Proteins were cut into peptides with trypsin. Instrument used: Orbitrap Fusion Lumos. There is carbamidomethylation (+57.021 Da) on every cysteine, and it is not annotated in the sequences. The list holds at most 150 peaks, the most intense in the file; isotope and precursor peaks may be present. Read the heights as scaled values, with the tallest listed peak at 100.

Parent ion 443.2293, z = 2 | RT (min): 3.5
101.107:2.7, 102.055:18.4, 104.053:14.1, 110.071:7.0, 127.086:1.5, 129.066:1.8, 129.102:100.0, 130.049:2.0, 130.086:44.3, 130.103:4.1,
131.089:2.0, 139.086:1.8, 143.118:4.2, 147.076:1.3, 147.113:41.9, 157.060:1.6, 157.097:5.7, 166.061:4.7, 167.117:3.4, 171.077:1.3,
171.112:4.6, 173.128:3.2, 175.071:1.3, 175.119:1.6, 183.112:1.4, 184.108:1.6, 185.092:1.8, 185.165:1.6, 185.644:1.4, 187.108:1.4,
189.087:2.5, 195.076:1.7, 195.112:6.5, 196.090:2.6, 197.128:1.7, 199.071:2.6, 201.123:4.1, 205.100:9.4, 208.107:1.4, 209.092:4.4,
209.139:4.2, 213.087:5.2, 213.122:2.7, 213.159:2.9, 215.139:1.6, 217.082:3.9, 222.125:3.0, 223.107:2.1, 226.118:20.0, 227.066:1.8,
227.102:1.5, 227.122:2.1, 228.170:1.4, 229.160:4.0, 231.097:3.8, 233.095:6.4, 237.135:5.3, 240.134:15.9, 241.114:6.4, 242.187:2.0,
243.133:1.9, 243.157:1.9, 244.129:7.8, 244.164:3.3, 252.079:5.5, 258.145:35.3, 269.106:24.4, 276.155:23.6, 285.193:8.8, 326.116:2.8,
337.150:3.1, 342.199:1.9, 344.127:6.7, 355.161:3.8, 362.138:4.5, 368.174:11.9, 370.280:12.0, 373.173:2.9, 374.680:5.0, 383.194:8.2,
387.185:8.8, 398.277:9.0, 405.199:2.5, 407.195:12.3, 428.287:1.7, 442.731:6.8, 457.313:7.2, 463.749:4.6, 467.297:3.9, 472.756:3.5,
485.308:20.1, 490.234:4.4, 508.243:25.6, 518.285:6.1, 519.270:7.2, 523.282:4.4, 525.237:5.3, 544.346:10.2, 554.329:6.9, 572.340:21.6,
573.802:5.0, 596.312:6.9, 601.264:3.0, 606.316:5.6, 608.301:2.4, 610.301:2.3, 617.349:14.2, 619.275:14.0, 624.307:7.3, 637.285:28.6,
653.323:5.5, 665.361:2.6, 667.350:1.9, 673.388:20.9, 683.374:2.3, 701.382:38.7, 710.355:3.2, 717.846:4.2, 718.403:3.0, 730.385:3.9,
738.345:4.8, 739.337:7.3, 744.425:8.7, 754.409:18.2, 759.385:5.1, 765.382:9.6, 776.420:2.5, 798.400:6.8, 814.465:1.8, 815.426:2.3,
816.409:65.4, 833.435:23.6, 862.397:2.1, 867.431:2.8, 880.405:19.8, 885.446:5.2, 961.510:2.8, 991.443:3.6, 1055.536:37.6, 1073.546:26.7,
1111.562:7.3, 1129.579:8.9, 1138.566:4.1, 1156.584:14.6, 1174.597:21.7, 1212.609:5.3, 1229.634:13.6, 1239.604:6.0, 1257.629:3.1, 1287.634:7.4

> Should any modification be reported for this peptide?
No, none to report.

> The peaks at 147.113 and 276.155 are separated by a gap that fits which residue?
Delta = 129.042; match: glutamate (E) (residue mass 129.043).

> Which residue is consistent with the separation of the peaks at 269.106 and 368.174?
Gap: 99.068 | Match: valine (V) | Residue mass: 99.068

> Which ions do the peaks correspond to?
y1 = 147.113, y2 = 276.155, y3 = 405.199, y4 = 518.285, y5 = 617.349, y6 = 754.409, b2 = 269.106, b3 = 368.174, b5 = 610.301, b6 = 739.337, y1-H2O = 129.102, y1-NH3 = 130.086, y2-H2O = 258.145, y3-H2O = 387.185, a2 = 241.114, prec = 885.446, VLE internal = 342.199, immonium K = 101.107, immonium E = 102.055, immonium M = 104.053, immonium H = 110.071, y1-NH3 iso1 = 131.089

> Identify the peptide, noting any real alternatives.
  MHVLEEK (99%)

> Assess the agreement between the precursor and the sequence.
Computed m/z 443.2286, giving +1.6 ppm error.

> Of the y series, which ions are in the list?
y1, y2, y3, y4, y5 and y6.

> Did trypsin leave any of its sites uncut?
Count: 0.

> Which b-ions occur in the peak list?
b2, b3, b5 and b6.